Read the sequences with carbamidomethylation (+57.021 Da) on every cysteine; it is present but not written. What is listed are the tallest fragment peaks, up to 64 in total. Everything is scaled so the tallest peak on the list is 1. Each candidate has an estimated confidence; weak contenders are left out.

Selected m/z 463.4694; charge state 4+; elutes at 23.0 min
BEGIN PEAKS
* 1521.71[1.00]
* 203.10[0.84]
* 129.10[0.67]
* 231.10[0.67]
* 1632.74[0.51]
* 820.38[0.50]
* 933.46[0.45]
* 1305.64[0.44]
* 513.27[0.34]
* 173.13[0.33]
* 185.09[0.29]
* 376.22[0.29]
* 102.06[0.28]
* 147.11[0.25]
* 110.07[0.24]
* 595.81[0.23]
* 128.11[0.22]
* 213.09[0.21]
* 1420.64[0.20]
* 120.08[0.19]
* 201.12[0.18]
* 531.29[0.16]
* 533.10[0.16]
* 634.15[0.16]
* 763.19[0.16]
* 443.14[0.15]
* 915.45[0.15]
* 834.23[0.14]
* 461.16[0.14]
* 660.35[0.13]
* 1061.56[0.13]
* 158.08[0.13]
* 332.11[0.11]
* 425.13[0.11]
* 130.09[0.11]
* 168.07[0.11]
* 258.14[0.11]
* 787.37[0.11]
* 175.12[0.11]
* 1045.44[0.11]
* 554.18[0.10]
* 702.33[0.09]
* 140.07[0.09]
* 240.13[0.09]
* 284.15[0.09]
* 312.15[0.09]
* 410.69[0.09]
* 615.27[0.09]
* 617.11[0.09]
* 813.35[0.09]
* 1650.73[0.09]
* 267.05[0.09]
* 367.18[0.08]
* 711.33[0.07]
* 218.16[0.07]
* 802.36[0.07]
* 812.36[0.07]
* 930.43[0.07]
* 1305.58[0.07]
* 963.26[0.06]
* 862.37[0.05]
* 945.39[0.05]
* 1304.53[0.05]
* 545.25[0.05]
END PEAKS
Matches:
1) VTETDDEKICFHGTAK (secure)
Modified residues: only the fixed ones; Theoretical neutral mass: 1849.8516 Da; Bonds covered: 13 of 15; Protein match: Vitellogenin-1 (A0A1Z5LIL2); Position in protein: 725-740; Observed mass: 1849.848 Da
Annotation:
BEGIN PEAKS
* 1521.71[1.00] [y13]
* 203.10[0.84] [internal TE-CO]
* 129.10[0.67] [y1-H2O]
* 231.10[0.67] [internal TE]
* 1632.74[0.51] [y14-H2O]
* 820.38[0.50] [y7]
* 933.46[0.45] [y8]
* 1305.64[0.44] [y11]
* 513.27[0.34] [y5]
* 173.13[0.33] [a2]
* 185.09[0.29] [n/a]
* 376.22[0.29] [y4]
* 102.06[0.28] [imm E]
* 147.11[0.25] [y1]
* 110.07[0.24] [imm H]
* 595.81[0.23] [y10^2]
* 128.11[0.22] [n/a]
* 213.09[0.21] [internal TE-H2O]
* 1420.64[0.20] [y12]
* 120.08[0.19] [imm F]
* 201.12[0.18] [b2]
* 531.29[0.16] [y9^2]
* 533.10[0.16] [n/a]
* 634.15[0.16] [n/a]
* 763.19[0.16] [n/a]
* 443.14[0.15] [n/a]
* 915.45[0.15] [y8-H2O]
* 834.23[0.14] [n/a]
* 461.16[0.14] [n/a]
* 660.35[0.13] [y6]
* 1061.56[0.13] [y9]
* 158.08[0.13] [n/a]
* 332.11[0.11] [n/a]
* 425.13[0.11] [n/a]
* 130.09[0.11] [n/a]
* 168.07[0.11] [n/a]
* 258.14[0.11] [internal EK]
* 787.37[0.11] [n/a]
* 175.12[0.11] [n/a]
* 1045.44[0.11] [n/a]
* 554.18[0.10] [n/a]
* 702.33[0.09] [y12-NH3^2]
* 140.07[0.09] [n/a]
* 240.13[0.09] [internal EK-H2O]
* 284.15[0.09] [n/a]
* 312.15[0.09] [b3-H2O]
* 410.69[0.09] [y7^2]
* 615.27[0.09] [n/a]
* 617.11[0.09] [n/a]
* 813.35[0.09] [n/a]
* 1650.73[0.09] [y14]
* 267.05[0.09] [n/a]
* 367.18[0.08] [n/a]
* 711.33[0.07] [n/a]
* 218.16[0.07] [n/a]
* 802.36[0.07] [y7-H2O]
* 812.36[0.07] [n/a]
* 930.43[0.07] [n/a]
* 1305.58[0.07] [n/a]
* 963.26[0.06] [n/a]
* 862.37[0.05] [n/a]
* 945.39[0.05] [n/a]
* 1304.53[0.05] [n/a]
* 545.25[0.05] [b14^3]
END PEAKS

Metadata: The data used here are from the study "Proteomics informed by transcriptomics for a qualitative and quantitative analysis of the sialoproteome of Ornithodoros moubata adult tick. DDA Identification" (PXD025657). Sampled organism(s): Ornithodoros moubata. Recorded for this sample: material: saliva; time: adult. Protein cleavage by trypsin. These spectra were measured on TripleTOF 6600.